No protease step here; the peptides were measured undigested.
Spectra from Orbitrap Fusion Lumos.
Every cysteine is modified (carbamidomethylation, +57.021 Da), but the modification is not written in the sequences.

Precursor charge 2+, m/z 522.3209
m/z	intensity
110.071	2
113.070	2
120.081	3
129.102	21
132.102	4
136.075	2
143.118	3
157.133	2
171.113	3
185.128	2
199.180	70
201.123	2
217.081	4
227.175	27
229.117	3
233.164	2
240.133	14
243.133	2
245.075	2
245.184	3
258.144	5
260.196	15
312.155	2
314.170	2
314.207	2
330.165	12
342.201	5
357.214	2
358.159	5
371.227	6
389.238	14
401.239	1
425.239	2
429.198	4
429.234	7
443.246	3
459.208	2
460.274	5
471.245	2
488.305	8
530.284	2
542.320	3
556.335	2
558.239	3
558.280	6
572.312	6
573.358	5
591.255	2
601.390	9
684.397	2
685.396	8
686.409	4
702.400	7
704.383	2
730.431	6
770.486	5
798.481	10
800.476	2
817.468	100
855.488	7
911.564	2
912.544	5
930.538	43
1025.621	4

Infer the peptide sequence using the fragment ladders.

Precursor m/z 522.3209, charge 2+, neutral mass 1042.627 Da.

We read the y series from the C-terminus, starting from water plus a proton (19.018):
y1 132.102: +113.084 = L/I
y2 260.196: +128.094 = K
y3 389.238: +129.042 = E
y4 488.305: +99.067 = V
y5 601.390: +113.085 = L/I
y6 730.431: +129.041 = E
y7 817.468: +87.037 = S
Going from the last y ion to the whole peptide (MH+): 226.17 = a gap consistent with L/I + L/I

b series from the N-terminal end, starting value H+ (1.007):
b2 227.175: +226.168 = a gap consistent with L/I + L/I
b3 314.207: +87.032 = S
b4 443.246: +129.039 = E
b5 556.335: +113.089 = L/I
b ion 912.544: +356.209 = unidentified residues
What is left from the last b ion to MH+ less water: 113.08 = L/I

So far the sequence reads {226.168}SELVEKL, with masses in place of the unread parts. Leu and Ile weigh the same, so both are written L.

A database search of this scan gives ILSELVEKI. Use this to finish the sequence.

IL weighs 226.168, for the gap of 226.168.
Its calculated mass is 1042.627 Da, and the precursor gives 1042.627.

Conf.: very strong, 99%
Annotated peaks: 817.468 -> y7, 199.180 -> a2, 227.175 -> b2, 260.196 -> y2, 389.238 -> y3, 240.133 -> internal-EK-H2O, 330.165 -> internal-LSE, 601.390 -> y5, 488.305 -> y4, 429.234 -> internal-SELV, 730.431 -> y6, 371.227 -> y3-H2O, 912.544 -> b8, 258.144 -> internal-EK, 342.201 -> internal-ELV, 132.102 -> y1, 217.081 -> internal-SE, 443.246 -> b4, 229.117 -> internal-VE, 471.245 -> internal-ELVE, 243.133 -> internal-EL, 314.207 -> b3, 357.214 -> internal-VEK, 312.155 -> internal-LSE-H2O, 201.123 -> internal-LS, 425.239 -> b4-H2O, 556.335 -> b5